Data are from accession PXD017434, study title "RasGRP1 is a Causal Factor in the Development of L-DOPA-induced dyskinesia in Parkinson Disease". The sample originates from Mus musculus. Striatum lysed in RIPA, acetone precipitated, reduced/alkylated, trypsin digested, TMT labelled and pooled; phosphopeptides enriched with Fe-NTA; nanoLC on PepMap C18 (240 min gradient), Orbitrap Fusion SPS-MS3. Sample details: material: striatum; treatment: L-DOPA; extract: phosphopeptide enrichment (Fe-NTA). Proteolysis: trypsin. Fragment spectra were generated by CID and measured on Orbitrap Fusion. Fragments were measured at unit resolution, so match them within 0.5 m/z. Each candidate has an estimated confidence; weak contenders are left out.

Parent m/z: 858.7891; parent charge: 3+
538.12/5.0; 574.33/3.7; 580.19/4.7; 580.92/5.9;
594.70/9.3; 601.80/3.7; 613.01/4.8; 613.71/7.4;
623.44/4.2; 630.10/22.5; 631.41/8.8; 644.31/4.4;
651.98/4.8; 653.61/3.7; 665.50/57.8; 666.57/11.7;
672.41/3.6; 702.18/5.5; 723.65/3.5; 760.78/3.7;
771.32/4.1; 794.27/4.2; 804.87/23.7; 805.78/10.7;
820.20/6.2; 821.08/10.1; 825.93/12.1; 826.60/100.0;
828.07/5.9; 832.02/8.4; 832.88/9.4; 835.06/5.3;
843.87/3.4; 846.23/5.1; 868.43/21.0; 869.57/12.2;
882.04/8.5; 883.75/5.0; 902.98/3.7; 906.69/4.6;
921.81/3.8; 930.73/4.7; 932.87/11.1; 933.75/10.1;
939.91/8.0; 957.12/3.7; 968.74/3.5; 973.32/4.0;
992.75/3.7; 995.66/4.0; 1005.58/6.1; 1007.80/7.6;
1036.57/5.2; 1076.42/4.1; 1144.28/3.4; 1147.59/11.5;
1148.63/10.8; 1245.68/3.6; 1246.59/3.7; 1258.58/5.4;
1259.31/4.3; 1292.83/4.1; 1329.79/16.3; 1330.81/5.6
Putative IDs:
1. [+229.1629]-K[+229.1629]DEWGLAAPIS[+79.9663]PGPLTPMR 99%
Mods: a TMT 6/10/11-plex tag on the N-terminus, a TMT 6/10/11-plex tag on K1 and phosphorylation on S11 | Taxon: Mus musculus
Labelled peaks:
y8: 868.43
y11 +PIS[+79.9663]: 1245.68
y11(2+): 623.44
b6(2+): 594.70
b7(2+) +A: 630.10
b8 +A: 1329.79
b8(2+): 665.50
y11-98: 1147.59
b11-98(2+): 804.87
b13-98(2+): 882.04
b14-98(2+): 930.73
p-98(3+): 826.60
y8 iso1: 869.57
b8 iso1: 1330.81